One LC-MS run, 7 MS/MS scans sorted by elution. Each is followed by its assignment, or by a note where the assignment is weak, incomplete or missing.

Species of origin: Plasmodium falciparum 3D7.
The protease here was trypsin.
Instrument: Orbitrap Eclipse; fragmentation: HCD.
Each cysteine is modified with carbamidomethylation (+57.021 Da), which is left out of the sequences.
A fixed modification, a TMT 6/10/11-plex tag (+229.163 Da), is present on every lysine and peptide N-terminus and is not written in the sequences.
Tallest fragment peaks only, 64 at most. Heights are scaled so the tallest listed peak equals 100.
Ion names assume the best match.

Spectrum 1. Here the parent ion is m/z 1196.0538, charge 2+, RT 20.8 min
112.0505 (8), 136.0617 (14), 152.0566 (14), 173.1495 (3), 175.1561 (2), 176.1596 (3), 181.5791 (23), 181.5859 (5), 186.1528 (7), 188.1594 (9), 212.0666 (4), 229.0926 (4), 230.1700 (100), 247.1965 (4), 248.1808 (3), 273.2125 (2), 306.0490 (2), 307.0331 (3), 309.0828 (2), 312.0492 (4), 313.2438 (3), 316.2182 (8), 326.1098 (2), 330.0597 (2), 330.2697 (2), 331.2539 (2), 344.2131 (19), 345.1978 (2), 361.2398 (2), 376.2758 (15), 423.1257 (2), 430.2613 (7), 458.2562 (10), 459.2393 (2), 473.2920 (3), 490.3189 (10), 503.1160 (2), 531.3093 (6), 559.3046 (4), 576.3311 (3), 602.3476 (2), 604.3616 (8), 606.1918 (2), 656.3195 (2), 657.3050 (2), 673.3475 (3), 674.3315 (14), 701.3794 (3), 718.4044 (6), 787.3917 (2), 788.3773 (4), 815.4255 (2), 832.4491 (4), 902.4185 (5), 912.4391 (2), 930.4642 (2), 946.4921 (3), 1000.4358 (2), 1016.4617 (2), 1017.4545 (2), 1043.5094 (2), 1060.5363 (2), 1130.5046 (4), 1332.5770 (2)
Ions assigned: 376.2758 -> y_1; 490.3189 -> y_2; 604.3616 -> y_3; 718.4044 -> y_4; 832.4491 -> y_5; 946.4921 -> y_6; 1060.5363 -> y_7; 344.2131 -> b_1; 458.2562 -> b_2; 559.3046 -> b_3; 674.3315 -> b_4; 788.3773 -> b_5; 902.4185 -> b_6; 1016.4617 -> b_7; 1130.5046 -> b_8; 473.2920 -> y_2-NH3; 701.3794 -> y_4-NH3; 815.4255 -> y_5-NH3; 1043.5094 -> y_7-NH3; 656.3195 -> b_4-H2O; 657.3050 -> b_4-NH3; 316.2182 -> a_1; 430.2613 -> a_2; 531.3093 -> a_3; 230.1700 -> intact tag
Suggested sequence: NNTN[+0.9840]NNNNSNNNNNNNK
Match confidence: 95%
Close rivals: nothing close
Mods: deamidation on N4 | Chemical formula: C85[13C]8H149N33[15N]2O39 | Monoisotopic mass: 2390.0961 Da | Precursor mass error: -1.3 ppm | Cleavages seen: 15 of 16 | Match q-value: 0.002

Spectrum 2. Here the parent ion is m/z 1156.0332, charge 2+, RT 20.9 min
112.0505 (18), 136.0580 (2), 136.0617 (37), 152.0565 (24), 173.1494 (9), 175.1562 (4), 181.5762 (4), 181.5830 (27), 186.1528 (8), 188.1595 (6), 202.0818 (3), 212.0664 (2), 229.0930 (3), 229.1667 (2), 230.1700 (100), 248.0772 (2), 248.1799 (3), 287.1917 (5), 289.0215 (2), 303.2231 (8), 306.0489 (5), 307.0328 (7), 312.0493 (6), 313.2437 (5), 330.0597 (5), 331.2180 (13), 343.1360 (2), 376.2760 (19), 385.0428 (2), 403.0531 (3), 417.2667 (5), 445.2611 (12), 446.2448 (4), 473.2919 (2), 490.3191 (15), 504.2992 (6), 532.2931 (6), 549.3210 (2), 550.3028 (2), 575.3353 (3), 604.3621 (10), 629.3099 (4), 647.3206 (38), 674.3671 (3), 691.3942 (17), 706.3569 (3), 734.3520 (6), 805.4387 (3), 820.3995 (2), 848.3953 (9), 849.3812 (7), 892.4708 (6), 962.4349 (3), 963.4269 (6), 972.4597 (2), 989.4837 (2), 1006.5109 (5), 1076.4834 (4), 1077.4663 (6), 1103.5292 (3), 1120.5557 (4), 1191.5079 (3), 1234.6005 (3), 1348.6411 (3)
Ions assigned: 376.2760 -> y_1; 490.3191 -> y_2; 604.3621 -> y_3; 691.3942 -> y_4; 805.4387 -> y_5; 892.4708 -> y_6; 1006.5109 -> y_7; 1120.5557 -> y_8; 1234.6005 -> y_9; 1348.6411 -> y_10; 331.2180 -> b_1; 445.2611 -> b_2; 532.2931 -> b_3; 647.3206 -> b_4; 734.3520 -> b_5; 848.3953 -> b_6; 963.4269 -> b_7; 1077.4663 -> b_8; 1191.5079 -> b_9; 473.2919 -> y_2-NH3; 674.3671 -> y_4-NH3; 989.4837 -> y_7-NH3; 1103.5292 -> y_8-NH3; 629.3099 -> b_4-H2O; 303.2231 -> a_1; 417.2667 -> a_2; 504.2992 -> a_3; 706.3569 -> a_5; 820.3995 -> a_6; 343.1360 -> internal NNN; 230.1700 -> intact tag
Suggested sequence: TNSDSNN[+0.9840]NNNNSNSNNK
Match confidence: 55%
Close rivals: TNSDSN[+0.9840]NNNNNSNSNNK, 40%

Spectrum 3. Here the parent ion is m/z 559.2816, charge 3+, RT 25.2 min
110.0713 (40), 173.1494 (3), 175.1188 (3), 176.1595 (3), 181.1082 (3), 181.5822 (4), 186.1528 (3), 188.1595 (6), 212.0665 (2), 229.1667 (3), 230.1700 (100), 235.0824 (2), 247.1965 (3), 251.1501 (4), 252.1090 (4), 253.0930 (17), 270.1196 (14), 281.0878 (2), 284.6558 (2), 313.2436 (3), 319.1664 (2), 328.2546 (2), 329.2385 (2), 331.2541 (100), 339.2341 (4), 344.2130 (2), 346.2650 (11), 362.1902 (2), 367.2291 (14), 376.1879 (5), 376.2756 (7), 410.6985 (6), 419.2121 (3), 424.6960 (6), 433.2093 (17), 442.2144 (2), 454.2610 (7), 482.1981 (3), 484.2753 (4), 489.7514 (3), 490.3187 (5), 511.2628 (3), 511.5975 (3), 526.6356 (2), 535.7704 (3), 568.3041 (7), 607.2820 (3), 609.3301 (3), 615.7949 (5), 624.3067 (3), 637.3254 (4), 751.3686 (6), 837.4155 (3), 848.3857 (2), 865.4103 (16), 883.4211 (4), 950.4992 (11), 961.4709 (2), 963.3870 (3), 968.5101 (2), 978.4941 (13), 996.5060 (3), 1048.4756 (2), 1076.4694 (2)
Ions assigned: none
Suggested sequence: unknown

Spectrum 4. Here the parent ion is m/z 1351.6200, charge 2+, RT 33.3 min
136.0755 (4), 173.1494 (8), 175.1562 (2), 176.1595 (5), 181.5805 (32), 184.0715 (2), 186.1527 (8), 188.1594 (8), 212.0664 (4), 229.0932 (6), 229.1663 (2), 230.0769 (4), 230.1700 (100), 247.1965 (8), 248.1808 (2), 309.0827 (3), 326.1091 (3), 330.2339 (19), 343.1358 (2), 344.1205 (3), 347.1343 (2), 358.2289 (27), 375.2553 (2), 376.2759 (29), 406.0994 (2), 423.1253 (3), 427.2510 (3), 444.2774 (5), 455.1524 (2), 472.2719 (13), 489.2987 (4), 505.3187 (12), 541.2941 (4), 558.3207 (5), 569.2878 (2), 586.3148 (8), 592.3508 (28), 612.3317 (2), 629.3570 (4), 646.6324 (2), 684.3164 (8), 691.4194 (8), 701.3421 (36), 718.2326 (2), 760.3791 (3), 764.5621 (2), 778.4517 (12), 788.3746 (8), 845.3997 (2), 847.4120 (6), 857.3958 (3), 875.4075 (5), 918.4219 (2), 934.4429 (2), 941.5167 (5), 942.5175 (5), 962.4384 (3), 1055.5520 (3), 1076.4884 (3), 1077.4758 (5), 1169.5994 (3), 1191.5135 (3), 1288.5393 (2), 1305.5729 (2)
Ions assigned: 376.2759 -> y_1; 505.3187 -> y_2; 592.3508 -> y_3; 691.4194 -> y_4; 778.4517 -> y_5; 941.5167 -> y_6; 1055.5520 -> y_7; 1169.5994 -> y_8; 358.2289 -> b_1; 472.2719 -> b_2; 586.3148 -> b_3; 701.3421 -> b_4; 788.3746 -> b_5; 875.4075 -> b_6; 962.4384 -> b_7; 1191.5135 -> b_9; 569.2878 -> b_3-NH3; 684.3164 -> b_4-NH3; 857.3958 -> b_6-H2O; 330.2339 -> a_1; 444.2774 -> a_2; 558.3207 -> a_3; 760.3791 -> a_5; 847.4120 -> a_6; 934.4429 -> a_7; 229.0932 -> internal NN; 230.0769 -> internal ND; 343.1358 -> internal NNN; 344.1205 -> internal NND; 136.0755 -> immonium Y; 230.1700 -> intact tag; 942.5175 -> y_6 M+1
Suggested sequence: QNNDSSSN[+0.9840]NNNNNNYSVSEK
Match confidence: 50%
Close rivals: QNNDSSSNN[+0.9840]NNNNNYSVSEK, 40%

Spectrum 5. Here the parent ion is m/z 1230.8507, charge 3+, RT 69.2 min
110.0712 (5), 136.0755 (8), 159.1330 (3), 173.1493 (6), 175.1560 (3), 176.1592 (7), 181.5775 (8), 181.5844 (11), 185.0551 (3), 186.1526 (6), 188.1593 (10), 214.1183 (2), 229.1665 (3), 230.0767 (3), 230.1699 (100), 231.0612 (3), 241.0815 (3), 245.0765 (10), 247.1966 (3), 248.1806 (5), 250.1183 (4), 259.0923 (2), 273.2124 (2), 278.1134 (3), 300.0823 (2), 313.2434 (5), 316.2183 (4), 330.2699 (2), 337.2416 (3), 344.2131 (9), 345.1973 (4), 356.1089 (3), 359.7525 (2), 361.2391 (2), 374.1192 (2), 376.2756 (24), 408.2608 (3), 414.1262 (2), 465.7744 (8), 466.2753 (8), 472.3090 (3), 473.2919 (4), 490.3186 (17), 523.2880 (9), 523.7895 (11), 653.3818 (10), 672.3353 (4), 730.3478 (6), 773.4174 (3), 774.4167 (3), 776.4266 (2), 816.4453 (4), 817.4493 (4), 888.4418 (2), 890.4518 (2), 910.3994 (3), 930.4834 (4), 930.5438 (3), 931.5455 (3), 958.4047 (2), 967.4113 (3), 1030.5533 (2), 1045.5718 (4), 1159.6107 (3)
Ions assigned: 376.2756 -> y_1; 490.3186 -> y_2; 653.3818 -> y_3; 816.4453 -> y_4; 930.4834 -> y_5; 344.2131 -> b_1; 408.2608 -> b_3^2+; 930.5438 -> b_4; 465.7744 -> b_4^2+; 1045.5718 -> b_5; 523.2880 -> b_5^2+; 1159.6107 -> b_6; 472.3090 -> y_2-H2O; 473.2919 -> y_2-NH3; 672.3353 -> b_8-H3PO4^2+; 316.2183 -> a_1; 356.1089 -> internal DEE-H2O; 374.1192 -> internal DEE; 136.0755 -> immonium Y; 230.1699 -> intact tag; 466.2753 -> b_4^2+ M+1; 523.7895 -> b_5^2+ M+1; 931.5455 -> b_4 M+1
Suggested sequence: NKNDDNS[+79.9663]DDEDDDEEEDEVNYYNK
Match confidence: 90%
Close rivals: nothing close
Mods: phosphorylation on S7 | Chemical formula: C139[13C]12H224N34[15N]3O68P | Monoisotopic mass: 3689.5259 Da | Precursor mass error: +1.2 ppm | Cleavages seen: 10 of 23

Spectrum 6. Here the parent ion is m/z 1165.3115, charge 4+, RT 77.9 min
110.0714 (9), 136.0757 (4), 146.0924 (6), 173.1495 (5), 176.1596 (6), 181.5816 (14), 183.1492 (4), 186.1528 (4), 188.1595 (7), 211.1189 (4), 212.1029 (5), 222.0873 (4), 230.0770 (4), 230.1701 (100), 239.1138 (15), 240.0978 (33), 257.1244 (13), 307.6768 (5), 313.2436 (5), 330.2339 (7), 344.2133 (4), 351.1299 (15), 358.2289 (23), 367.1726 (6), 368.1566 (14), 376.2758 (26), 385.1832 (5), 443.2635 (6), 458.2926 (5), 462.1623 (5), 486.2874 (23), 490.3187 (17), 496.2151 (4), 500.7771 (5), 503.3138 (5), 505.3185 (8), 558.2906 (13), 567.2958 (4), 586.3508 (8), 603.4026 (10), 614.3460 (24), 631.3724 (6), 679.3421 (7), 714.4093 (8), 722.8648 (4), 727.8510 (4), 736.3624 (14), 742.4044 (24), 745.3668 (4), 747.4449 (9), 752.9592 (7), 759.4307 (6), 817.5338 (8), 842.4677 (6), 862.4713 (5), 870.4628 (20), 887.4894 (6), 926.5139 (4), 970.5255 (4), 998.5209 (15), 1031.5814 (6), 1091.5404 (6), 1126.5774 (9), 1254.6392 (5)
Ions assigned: 376.2758 -> y_1; 490.3187 -> y_2; 603.4026 -> y_3; 817.5338 -> y_5; 752.9592 -> y_9^2+; 358.2289 -> b_1; 486.2874 -> b_2; 614.3460 -> b_3; 742.4044 -> b_4; 870.4628 -> b_5; 998.5209 -> b_6; 1126.5774 -> b_7; 1254.6392 -> b_8; 926.5139 -> y_12-H3PO4^2+; 1031.5814 -> y_14-H3PO4^2+; 330.2339 -> a_1; 458.2926 -> a_2; 586.3508 -> a_3; 714.4093 -> a_4; 842.4677 -> a_5; 970.5255 -> a_6; 385.1832 -> internal QQQ; 136.0757 -> immonium Y; 230.1701 -> intact tag
Suggested sequence: QQQQQQQQQQQQNDDEEEPIYS[+79.9663]DKNTDTLINK via the M+1 peak
Match confidence: 75%
Close rivals: QQQQQQQQQQQQNDDEEEPIYSDKNT[+79.9663]DTLINK via the M+1 peak, 10%

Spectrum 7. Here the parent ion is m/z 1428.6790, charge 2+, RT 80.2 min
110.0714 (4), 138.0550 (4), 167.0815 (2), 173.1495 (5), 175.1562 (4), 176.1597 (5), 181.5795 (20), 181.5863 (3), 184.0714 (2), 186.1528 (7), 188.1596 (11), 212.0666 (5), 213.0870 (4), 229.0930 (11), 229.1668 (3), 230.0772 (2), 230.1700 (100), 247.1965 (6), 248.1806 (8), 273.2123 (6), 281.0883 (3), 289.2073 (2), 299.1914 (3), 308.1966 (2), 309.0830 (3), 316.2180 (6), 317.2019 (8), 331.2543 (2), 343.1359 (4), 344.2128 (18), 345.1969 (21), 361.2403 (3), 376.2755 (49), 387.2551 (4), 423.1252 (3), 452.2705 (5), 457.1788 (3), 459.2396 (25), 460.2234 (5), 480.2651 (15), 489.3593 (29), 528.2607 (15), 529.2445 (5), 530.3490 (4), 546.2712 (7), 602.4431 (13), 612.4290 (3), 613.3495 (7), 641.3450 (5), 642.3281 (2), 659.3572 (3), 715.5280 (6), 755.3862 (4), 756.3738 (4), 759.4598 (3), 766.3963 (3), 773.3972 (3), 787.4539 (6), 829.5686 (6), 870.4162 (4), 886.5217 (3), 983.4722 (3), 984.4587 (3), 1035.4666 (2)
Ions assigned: 376.2755 -> y_1; 489.3593 -> y_2; 602.4431 -> y_3; 715.5280 -> y_4; 829.5686 -> y_5; 344.2128 -> b_1; 459.2396 -> b_2; 546.2712 -> b_3; 659.3572 -> b_4; 773.3972 -> b_5; 528.2607 -> b_3-H2O; 529.2445 -> b_3-NH3; 641.3450 -> b_4-H2O; 642.3281 -> b_4-NH3; 755.3862 -> b_5-H2O; 756.3738 -> b_5-NH3; 870.4162 -> b_6-NH3; 983.4722 -> b_7-H2O; 984.4587 -> b_7-NH3; 316.2180 -> a_1; 343.1359 -> internal NNN; 457.1788 -> internal NNNN; 230.1700 -> intact tag
Suggested sequence: NDSINNNS[+79.9663]SSNNNNNN[+0.9840]NIILK
Match confidence: 20%
Close rivals: NDSINNNS[+79.9663]SSNNN[+0.9840]NNNNIILK, 10%; NDSINNNS[+79.9663]SSNNNN[+0.9840]NNNIILK, 10%; NDSINNNS[+79.9663]SSNN[+0.9840]NNNNNIILK, 10%